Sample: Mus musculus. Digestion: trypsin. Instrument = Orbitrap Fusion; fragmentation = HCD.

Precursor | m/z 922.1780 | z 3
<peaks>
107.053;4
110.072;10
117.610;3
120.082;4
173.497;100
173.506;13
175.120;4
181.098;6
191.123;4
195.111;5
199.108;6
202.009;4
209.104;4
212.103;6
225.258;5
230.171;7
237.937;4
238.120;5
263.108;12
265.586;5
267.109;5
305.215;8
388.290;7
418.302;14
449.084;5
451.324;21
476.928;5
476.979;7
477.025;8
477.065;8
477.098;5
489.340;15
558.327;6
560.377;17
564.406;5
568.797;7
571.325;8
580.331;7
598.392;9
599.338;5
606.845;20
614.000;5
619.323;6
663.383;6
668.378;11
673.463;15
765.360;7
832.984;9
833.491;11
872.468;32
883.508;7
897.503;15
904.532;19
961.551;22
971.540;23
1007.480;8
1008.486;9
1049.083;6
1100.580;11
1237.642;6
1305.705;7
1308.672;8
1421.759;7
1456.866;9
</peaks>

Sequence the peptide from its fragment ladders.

Precursor (3+) at m/z 922.1780: neutral mass 2763.512 Da.

y-ion ladder, read starting at the C-terminus, from H2O plus a proton (19.018):
y1 451.324: +432.306 = K(+304.21)
y3 668.378: +217.054 = a gap that may be C(+57.02) + G (this step gives no order)
y5 872.468: +204.090 = a gap that may be F + G (this step gives no order)
y6 971.540: +99.072 = V
y7 1100.580: +129.040 = E
y8 1237.642: +137.062 = H
y9 1308.672: +71.030 = A
y10 1421.759: +113.087 = L/I
MH+ - last y ion: 1342.76 = a gap, not read here

Reading the b ions from the N-terminus, with a proton (1.007) as the start:
b1 418.302: +417.295 = L/I with the terminal +304.21
b2 489.340: +71.038 = A
b3 560.377: +71.037 = A
b4 673.463: +113.086 = L/I
b5 833.491: +160.028 = C(+57.02)
b6 904.532: +71.041 = A
b7 961.551: +57.019 = G
b ion 1456.866: +495.315 = a gap, not read here

Given the precursor mass, the b ion at 961.551 and the y ion at 1421.759 break bonds that are 382.22 apart: a gap, not read here

Sequence with mass gaps: [+304.2071]-LAALC[+57.0215]AG<gap 382.22>LAHEV<gap 204.090><gap 217.054>K[+304.2071]. Read L as L or I.

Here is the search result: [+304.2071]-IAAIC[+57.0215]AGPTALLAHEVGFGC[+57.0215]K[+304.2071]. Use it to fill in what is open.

- PTAL: calculated 382.222, observed 382.22
- GF: calculated 204.090, observed 204.090
- GC[+57.0215]: calculated 217.052, observed 217.054
Whole peptide: calculated 2763.506 Da, measured 2763.512.

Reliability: near certain, 99%
Fragment matches: y1+ +K[+304.2071] (451.324), y3+ +GC[+57.0215] (668.378), y5+ +GF (872.468), y6+ +V (971.540), y7+ +E (1100.580), y8+ +H (1237.642), y8++ (619.323), y9+ +A (1308.672), y10+ +L (1421.759), b1+ +[+304.2071]-I (418.302), b2+ +A (489.340), b3+ +A (560.377), b4+ +I (673.463), b5+ +C[+57.0215] (833.491), b6+ +A (904.532), b7+ +G (961.551), b12+ (1456.866), b14++ +AH (832.984), b15++ +E (897.503), b18++ +VGF (1049.083), internal PT-H2O (181.098), internal PT (199.108), internal AH (209.104), internal HE (267.109), imm(H) (110.072), imm(F) (120.082), intact tag (305.215)